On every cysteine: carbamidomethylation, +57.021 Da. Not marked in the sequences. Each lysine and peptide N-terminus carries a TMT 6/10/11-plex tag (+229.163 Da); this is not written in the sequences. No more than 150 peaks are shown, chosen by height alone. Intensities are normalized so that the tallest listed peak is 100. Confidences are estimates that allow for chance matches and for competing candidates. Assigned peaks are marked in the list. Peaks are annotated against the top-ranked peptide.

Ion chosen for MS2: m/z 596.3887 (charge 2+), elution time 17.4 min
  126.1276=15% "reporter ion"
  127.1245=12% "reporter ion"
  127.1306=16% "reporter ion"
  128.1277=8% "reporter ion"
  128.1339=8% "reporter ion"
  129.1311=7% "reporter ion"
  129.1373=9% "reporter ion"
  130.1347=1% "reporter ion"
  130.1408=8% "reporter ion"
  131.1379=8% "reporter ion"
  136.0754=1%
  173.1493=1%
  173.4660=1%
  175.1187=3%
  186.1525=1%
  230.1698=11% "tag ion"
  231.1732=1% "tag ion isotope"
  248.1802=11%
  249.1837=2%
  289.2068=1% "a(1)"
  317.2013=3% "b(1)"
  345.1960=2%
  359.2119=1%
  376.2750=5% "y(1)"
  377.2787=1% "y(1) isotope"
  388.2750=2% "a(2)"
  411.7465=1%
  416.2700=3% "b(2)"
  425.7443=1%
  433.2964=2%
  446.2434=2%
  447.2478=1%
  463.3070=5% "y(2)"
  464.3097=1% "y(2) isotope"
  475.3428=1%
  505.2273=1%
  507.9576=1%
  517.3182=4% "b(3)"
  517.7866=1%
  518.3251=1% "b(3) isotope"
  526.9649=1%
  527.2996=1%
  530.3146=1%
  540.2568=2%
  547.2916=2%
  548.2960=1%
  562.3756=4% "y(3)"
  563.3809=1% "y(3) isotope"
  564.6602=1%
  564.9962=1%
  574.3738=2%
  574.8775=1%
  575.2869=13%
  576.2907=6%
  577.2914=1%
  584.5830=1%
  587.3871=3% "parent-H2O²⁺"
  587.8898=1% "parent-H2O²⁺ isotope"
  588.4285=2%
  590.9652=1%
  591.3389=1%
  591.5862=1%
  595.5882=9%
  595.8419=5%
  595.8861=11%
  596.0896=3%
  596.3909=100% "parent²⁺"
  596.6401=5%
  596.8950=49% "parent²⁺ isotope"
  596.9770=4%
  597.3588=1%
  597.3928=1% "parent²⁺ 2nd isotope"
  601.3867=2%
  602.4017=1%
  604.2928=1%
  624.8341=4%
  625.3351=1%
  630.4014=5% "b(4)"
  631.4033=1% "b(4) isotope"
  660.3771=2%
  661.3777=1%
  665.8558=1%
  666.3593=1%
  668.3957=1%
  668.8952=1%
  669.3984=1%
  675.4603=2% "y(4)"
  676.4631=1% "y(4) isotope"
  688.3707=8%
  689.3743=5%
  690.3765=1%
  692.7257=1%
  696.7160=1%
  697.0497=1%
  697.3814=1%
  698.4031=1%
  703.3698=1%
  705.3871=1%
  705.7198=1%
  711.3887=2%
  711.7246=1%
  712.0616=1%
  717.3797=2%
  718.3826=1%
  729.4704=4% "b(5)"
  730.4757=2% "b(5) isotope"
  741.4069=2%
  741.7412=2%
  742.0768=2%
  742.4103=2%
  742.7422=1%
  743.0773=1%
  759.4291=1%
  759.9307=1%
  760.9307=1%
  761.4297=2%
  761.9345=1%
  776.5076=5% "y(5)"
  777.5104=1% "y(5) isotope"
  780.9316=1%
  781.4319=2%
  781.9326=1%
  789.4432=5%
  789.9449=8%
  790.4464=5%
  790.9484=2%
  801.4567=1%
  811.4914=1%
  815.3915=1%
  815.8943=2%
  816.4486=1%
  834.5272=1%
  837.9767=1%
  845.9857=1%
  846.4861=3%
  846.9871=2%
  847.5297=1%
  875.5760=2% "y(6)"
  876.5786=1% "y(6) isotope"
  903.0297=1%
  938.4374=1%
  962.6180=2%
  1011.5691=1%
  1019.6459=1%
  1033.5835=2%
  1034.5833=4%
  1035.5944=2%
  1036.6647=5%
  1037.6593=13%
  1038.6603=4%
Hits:
#1 SVTLVSK (99%)
PTMs: only the fixed ones | Calculated mass: 1190.7640 Da | Precursor mass error: -1.0 ppm | Backbone bonds with an ion: 6 of 6 | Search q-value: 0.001 | Protein: Secreted protein (CTHT_0055900, G0SC47) | Protein's organism: Chaetomium thermophilum | Observed mass: 1190.763 Da

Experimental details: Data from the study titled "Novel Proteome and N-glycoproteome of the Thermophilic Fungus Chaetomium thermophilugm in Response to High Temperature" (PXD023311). Material from Thermochaetoides thermophila was analysed. Conditions of this sample: strain: CGMCC 3.17990; material: mycelium; medium: CCM medium; time: 3 days growth; temperature: 30, 50 and 55 °C mixed in one TMT set; fraction: 4. The digest was prepared with trypsin. Fragmentation was carried out by HCD, with Q Exactive Plus as the instrument.